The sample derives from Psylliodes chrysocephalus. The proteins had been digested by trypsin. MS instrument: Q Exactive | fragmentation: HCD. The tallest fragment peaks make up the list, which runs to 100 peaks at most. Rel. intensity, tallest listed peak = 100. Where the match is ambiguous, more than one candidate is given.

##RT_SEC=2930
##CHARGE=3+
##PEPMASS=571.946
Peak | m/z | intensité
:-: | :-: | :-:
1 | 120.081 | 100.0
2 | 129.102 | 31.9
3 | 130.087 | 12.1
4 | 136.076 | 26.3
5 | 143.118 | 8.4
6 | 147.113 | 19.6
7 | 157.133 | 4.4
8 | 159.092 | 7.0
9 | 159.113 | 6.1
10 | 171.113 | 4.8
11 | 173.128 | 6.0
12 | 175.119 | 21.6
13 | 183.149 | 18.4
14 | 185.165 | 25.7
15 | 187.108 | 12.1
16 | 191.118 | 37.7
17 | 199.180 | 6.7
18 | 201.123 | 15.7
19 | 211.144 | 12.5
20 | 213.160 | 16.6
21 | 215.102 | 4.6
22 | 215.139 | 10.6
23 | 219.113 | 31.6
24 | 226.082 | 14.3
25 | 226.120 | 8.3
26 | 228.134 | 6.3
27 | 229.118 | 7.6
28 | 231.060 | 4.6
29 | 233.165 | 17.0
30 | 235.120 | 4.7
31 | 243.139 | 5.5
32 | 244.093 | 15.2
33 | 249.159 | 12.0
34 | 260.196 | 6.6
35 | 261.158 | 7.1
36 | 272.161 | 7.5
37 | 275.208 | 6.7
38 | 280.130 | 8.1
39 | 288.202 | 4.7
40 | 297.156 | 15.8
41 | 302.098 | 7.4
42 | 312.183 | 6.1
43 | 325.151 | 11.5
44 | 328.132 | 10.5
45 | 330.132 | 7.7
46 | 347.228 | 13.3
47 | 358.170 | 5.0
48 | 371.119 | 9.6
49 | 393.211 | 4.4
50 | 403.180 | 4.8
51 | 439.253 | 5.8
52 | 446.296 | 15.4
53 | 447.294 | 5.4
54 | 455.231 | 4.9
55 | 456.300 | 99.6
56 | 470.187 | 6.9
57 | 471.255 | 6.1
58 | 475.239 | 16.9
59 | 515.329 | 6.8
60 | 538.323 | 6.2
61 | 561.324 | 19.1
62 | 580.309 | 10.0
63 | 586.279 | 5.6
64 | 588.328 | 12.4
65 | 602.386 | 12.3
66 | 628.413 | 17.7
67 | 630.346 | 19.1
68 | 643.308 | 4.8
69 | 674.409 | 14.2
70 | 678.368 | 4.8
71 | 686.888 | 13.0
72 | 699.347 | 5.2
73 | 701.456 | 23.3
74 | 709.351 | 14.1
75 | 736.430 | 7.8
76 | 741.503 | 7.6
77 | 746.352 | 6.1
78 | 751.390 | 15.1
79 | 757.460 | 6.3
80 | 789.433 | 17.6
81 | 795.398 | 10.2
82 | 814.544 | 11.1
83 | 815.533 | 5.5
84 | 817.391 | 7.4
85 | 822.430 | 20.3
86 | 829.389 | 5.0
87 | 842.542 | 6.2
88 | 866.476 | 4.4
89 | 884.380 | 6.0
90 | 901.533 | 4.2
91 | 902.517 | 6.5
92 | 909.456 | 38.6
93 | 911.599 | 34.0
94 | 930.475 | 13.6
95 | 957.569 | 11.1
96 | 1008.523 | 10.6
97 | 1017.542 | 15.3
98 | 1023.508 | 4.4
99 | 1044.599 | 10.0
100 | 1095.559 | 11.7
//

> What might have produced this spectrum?
FAVDDASVSAYIYHR
Chance of being right: 99%

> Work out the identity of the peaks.
175.119 → y1
312.183 → y2
475.239 → y3
588.328 → y4
751.390 → y5
822.430 → y6
909.456 → y7
455.231 → y7(2+)
1008.523 → y8
1095.559 → y9
219.113 → b2
191.118 → a2
302.098 → internal DDA
330.132 → internal VDD
120.081 → F immonium
136.076 → Y immonium
Likely co-fragmented peptide: ENVLNKDLDLDVSIK (3+, m/z 572.31): y1 147.113, b2 244.093, y2 260.196, y3 347.228, y4 446.296, y5 561.324, y6 674.409, y7 789.433, y8 902.517, y9 1017.542